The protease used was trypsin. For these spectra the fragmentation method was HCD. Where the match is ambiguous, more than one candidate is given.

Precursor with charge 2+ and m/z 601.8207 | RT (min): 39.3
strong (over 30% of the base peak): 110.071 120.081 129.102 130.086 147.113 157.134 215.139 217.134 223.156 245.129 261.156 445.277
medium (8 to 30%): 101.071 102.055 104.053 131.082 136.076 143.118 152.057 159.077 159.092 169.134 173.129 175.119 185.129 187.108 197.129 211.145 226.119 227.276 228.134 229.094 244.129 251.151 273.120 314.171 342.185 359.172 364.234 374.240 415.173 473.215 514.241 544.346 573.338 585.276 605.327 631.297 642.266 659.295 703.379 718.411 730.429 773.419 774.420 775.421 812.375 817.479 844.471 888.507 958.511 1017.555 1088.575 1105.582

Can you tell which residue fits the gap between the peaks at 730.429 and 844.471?
For a gap of 114.042, the match is asparagine (N), with residue mass 114.043.

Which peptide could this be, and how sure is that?
- PFNNWVALNK 99%

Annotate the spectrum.
- 120.081: imm. F
- 129.102: y_1-H2O
- 130.086: y_1-NH3
- 147.113: y_1
- 159.092: imm. W
- 217.134: a_2
- 244.129: y_2-NH3
- 245.129: b_2
- 261.156: y_2
- 359.172: b_3
- 374.240: y_3
- 415.173: int(NNW)
- 445.277: y_4
- 473.215: b_4
- 514.241: int(NNWV)
- 544.346: y_5
- 631.297: a_5
- 642.266: b_5-NH3
- 659.295: b_5
- 730.429: y_6
- 812.375: b_7-NH3
- 844.471: y_7
- 958.511: y_8
- 1105.582: y_9